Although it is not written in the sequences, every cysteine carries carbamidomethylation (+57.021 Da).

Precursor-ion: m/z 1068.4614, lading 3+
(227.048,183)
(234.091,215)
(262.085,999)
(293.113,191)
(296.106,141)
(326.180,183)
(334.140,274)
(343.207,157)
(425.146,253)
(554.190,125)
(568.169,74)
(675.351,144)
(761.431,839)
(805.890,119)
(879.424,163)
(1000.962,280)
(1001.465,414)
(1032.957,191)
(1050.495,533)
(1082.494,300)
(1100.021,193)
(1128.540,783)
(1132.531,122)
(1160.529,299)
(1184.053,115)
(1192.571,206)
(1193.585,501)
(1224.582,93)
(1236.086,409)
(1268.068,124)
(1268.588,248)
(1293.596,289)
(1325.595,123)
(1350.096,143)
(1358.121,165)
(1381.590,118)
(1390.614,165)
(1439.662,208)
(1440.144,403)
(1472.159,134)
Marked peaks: 343.207 is y3 | 761.431 is y7 | 1193.585 is y11 | 675.351 is y12^2 | 805.890 is y14^2 | 879.424 is y15^2 | 1032.957 is y17^2 | 1082.494 is y18^2 | 1160.529 is y20^2 | 1224.582 is y21^2 | 1268.068 is y22^2 | 1325.595 is y23^2 | 262.085 is b2 | 425.146 is b3 | 554.190 is b4 | 326.180 is y3-NH3 | 1000.962 is y17-CH4SO^2 | 1050.495 is y18-CH4SO^2 | 1128.540 is y20-CH4SO^2 | 1192.571 is y21-CH4SO^2 | 1236.086 is y22-CH4SO^2 | 1293.596 is y23-CH4SO^2 | 1381.590 is y24-NH3^2 | 234.091 is a2 | 293.113 is YE internal | 334.140 is DFA internal | 568.169 is CYED internal | 1001.465 is y17-CH4SO^2 13C
Candidates:
* TCYEDSQGVVCM(+15.99)FTCRPGYDFAVTPAR - 0.99
Mods: oxidation on M12
Molecular formula: C136H203N37O45S4
Theoretical neutral mass: 3202.3617 Da
Error: +0.2 ppm
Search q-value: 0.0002
Precursor neutral mass: 3202.362 Da

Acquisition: The sample was taken from Dreissena polymorpha. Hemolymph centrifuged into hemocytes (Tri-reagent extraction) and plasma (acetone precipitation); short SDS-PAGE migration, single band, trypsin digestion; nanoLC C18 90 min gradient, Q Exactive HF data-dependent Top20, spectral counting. The protease used was trypsin. Spectra were acquired on Q Exactive HF.